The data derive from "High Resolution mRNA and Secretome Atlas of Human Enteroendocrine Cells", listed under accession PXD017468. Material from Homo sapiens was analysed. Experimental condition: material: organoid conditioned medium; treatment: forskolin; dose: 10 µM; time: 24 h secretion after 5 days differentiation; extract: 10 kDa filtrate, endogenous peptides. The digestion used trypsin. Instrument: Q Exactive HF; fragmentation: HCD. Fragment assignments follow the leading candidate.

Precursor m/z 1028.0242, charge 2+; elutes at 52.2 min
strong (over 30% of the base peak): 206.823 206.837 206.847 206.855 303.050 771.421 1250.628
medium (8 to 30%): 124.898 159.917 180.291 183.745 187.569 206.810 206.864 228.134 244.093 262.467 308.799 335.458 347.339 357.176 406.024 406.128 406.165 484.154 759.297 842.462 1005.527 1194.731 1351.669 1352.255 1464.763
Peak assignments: 771.42 = y7, 842.46 = y8 +A, 1005.53 = y9 +Y, 1250.63 = y12 +GST, 1351.67 = y13 +T, 1464.76 = y14 +I, 228.13 = b2 +LN, 357.18 = b3 +E
Candidates, best first:
* LNEFSITGSTYAPEGEVLK: 90%
PTMs: none | Theoretical neutral mass: 2054.0208 Da | Precursor error: +6.3 ppm | Bonds covered: 8 of 18 | Organism: Homo sapiens | Observed mass: 2054.034 Da